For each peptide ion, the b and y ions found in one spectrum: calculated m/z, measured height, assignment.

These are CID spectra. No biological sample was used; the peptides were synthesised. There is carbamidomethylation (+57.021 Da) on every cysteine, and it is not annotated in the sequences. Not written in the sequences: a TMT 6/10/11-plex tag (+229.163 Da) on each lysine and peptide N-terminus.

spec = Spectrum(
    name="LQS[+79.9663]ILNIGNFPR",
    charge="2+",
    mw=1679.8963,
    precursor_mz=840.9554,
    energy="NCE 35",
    ions={272.172: (110, "y2"), 343.254: (170, "b1"), 419.240: (110, "y3"), 471.313: (360, "b2"), 522.303: (10, "y9++"), 533.283: (100, "y4"), 590.305: (669, "y5"), 669.832: (40, "y11++"), 703.389: (420, "y6"), 751.395: (40, "b4"), 817.432: (649, "y7"), 864.479: (310, "b5"), 930.516: (619, "y8"), 978.522: (270, "b6"), 1043.600: (999, "y9"), 1091.606: (320, "b7"), 1148.628: (90, "b8"), 1210.598: (130, "y10"), 1262.671: (100, "b9"), 1338.657: (20, "y11"), 1409.739: (220, "b10"), 1506.792: (20, "b11")}
)

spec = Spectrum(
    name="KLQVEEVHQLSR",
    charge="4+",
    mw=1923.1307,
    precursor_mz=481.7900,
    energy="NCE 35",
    ions={175.119: (20, "y1"), 262.151: (20, "y2"), 294.218: (10, "b1++"), 320.680: (160, "y5++"), 350.760: (10, "b2++"), 370.214: (230, "y6++"), 375.235: (100, "y3"), 414.789: (60, "b3++"), 434.735: (10, "y7++"), 464.323: (60, "b4++"), 474.622: (50, "b8+++"), 503.294: (260, "y4"), 517.308: (130, "b9+++"), 528.845: (120, "b5++"), 555.003: (20, "b10+++"), 584.014: (30, "b11+++"), 593.366: (999, "b6++"), 640.353: (60, "y5"), 642.900: (450, "b7++"), 711.429: (50, "b8++")}
)

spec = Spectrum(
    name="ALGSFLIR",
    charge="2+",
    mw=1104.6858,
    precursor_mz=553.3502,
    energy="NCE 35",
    ions={175.119: (200, "y1"), 274.681: (20, "y4++"), 288.203: (30, "y2"), 301.207: (260, "b1"), 401.287: (30, "y3"), 414.291: (160, "b2"), 471.313: (90, "b3"), 548.355: (10, "y4"), 558.345: (100, "b4"), 635.388: (30, "y5"), 692.409: (330, "y6"), 705.413: (649, "b5"), 805.493: (370, "y7"), 818.497: (999, "b6"), 931.581: (490, "b7")}
)

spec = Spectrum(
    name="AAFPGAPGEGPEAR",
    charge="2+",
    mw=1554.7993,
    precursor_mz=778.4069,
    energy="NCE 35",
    ions={246.156: (80, "y2"), 301.207: (180, "b1"), 372.244: (370, "b2"), 472.251: (20, "y4"), 519.313: (500, "b3"), 529.273: (390, "y5"), 616.366: (20, "b4"), 673.387: (80, "b5"), 715.337: (20, "y7"), 744.424: (330, "b6"), 812.390: (230, "y8"), 883.427: (40, "y9"), 898.498: (20, "b8"), 940.448: (70, "y10"), 1027.541: (300, "b9"), 1037.501: (999, "y11"), 1084.562: (30, "b10"), 1184.569: (170, "y12"), 1255.607: (140, "y13"), 1310.658: (130, "b12"), 1381.695: (30, "b13")}
)